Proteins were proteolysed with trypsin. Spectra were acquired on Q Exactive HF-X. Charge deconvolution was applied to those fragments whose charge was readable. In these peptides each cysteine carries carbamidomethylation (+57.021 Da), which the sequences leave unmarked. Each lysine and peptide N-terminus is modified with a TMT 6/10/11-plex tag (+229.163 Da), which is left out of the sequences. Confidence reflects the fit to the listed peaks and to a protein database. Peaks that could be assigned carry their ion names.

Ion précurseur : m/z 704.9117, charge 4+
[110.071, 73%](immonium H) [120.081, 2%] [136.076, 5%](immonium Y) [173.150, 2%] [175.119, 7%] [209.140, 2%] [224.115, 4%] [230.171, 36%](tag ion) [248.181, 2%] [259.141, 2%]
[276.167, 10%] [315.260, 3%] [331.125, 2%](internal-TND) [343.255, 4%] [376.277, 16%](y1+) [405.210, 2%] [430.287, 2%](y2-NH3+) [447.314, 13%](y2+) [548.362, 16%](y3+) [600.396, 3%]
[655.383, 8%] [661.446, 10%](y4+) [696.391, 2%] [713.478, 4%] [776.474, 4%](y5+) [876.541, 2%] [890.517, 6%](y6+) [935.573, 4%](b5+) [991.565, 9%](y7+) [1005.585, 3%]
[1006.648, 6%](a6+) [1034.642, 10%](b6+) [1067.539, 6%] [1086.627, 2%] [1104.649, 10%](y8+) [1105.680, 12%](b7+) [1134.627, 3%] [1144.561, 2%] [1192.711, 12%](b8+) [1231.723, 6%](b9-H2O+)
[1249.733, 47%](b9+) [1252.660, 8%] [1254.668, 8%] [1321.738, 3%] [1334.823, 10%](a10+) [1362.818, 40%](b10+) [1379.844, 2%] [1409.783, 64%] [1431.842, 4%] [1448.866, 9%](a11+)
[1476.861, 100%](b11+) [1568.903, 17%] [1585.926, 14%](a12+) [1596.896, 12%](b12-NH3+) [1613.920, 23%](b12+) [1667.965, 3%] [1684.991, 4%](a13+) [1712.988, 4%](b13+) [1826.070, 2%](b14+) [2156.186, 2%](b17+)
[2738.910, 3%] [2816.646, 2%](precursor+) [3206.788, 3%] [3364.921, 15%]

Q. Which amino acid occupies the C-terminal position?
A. K = lysine.

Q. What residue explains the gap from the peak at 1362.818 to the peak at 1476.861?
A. The observed gap, 114.043, agrees with the residue mass of asparagine (N), 114.043.

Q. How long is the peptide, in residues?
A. It has 21 residues.

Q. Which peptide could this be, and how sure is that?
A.
1. YKAGGVASGLNHVLTNDLTAK | 99%

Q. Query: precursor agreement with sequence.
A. The mass error is +0.4 ppm, as the calculated m/z is 704.9114.

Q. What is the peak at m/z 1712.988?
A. That's b13+ at m/z 1712.988, in other words the first 13 residues (YKAGGVASGLNHV), charge 1+.

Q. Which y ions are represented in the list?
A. y1, y2, y3, y4, y5, y6, y7 and y8.

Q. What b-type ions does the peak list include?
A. b5, b6, b7, b8, b9, b10, b11, b12, b13, b14 and b17.